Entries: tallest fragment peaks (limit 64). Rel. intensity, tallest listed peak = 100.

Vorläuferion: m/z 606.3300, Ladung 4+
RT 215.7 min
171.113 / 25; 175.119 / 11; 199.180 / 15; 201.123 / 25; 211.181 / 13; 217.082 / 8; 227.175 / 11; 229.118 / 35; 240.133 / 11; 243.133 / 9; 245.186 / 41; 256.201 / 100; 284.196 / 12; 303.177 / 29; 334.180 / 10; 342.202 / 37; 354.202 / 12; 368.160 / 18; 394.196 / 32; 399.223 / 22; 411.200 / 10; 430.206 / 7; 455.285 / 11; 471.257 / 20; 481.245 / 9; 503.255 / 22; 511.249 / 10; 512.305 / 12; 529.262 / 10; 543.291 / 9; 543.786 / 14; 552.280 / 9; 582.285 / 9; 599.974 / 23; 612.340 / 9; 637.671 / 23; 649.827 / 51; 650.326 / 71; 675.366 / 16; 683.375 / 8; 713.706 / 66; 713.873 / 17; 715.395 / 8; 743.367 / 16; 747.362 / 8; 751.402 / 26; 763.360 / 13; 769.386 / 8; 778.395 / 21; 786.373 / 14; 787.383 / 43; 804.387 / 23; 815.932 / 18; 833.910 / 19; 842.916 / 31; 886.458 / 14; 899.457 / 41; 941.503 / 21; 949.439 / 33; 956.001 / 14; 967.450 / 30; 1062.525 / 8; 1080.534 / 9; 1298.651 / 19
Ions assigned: y1 +R (175.119), y2 +Q (303.177), y4 +AE (503.255), y5 +F (650.326), y6 +H (787.383), y6(2+) (394.196), y7 +V (886.458), y9(2+) +SI (543.786), y11 +PD (1298.651), y11(2+) (649.827), y12(2+) +K (713.873), y13(2+) +E (778.395), y14(2+) +E (842.916), y15(2+) +L (899.457), y15(3+) (599.974), y16(2+) +L (956.001), y16(3+) (637.671), y17(3+) +L (675.366), y18(3+) +D (713.706), y19(3+) +L (751.402), b1 +[Carbamidomethyl]-L (171.113), b2 +L (284.196), b3 +D (399.223), b4 +L (512.305), y14-H2O(2+) (833.910), a2 (256.201), LL-CO internal (199.180), SI internal (201.123), LL internal (227.175), LD internal (229.118), LE internal (243.133), LDL internal (342.202), LDLL internal (455.285)
Interpretation: [Carbamidomethyl]-LLDLLLEEKPDSIVHFAEQR
Assignment confidence: 0.40
Also possible: LLD[Carbamidomethyl]LLLEEKPDSIVHFAEQR (0.20)
Same sequence; the site is what is uncertain.
Measured neutral mass: 2421.291 Da

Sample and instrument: Sample conditions: organism: Synechococcus; treatment: uninfected. Protease used: trypsin. Instrument: Q Exactive, HCD.